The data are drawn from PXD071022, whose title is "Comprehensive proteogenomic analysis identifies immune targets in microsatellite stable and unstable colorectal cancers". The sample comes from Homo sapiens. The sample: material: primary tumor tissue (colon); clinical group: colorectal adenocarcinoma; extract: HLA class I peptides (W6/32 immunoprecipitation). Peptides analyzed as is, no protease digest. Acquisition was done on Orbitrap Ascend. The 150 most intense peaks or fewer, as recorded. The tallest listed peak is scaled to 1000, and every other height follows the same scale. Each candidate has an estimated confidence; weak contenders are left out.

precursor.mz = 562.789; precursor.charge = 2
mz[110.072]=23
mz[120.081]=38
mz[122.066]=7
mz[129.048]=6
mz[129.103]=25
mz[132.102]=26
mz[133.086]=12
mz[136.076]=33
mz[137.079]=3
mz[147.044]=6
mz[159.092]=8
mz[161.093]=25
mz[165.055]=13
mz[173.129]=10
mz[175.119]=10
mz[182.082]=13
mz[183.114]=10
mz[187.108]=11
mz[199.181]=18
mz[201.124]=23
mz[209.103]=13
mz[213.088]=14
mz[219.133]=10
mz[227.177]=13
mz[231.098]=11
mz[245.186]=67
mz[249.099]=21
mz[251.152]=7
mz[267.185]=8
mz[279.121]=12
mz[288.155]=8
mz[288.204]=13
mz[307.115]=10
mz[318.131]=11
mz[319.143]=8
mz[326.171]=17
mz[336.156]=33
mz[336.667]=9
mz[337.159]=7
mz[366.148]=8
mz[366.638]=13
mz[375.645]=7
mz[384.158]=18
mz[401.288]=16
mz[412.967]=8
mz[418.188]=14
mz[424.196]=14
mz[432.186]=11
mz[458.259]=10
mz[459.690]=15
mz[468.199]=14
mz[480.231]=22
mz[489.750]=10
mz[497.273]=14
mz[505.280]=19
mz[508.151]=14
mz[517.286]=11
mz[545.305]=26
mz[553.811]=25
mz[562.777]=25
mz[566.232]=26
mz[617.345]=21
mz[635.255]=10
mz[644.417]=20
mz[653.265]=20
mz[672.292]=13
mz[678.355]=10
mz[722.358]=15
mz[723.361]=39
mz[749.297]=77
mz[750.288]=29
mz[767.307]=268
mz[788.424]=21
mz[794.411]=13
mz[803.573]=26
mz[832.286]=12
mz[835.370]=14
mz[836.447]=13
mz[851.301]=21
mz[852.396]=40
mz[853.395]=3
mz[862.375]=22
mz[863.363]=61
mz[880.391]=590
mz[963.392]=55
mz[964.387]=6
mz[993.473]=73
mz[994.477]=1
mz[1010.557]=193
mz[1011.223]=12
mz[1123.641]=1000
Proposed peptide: AHDQNSNLLI [0.99]
Elemental formula: C47H77N15O17; Backbone bonds with an ion: 6 of 9; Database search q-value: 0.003; Source protein: Protein-glutamine gamma-glutamyltransferase 2 (TGM2, P21980); Taxon: Homo sapiens
Interpreted peaks: 132.102 = y1, 245.186 = y2, 209.103 = b2, 566.232 = b5, 653.265 = b6, 767.307 = b7, 384.158 = b7++, 880.391 = b8, 993.473 = b9, 227.177 = y2-H2O, 635.255 = b6-H2O, 318.131 = b6-H2O++, 749.297 = b7-H2O, 750.288 = b7-NH3, 375.645 = b7-NH3++, 862.375 = b8-H2O, 863.363 = b8-NH3, 432.186 = b8-NH3++, 852.396 = a8, 110.072 = imm. H, 853.395 = a8 iso1, 994.477 = b9 iso1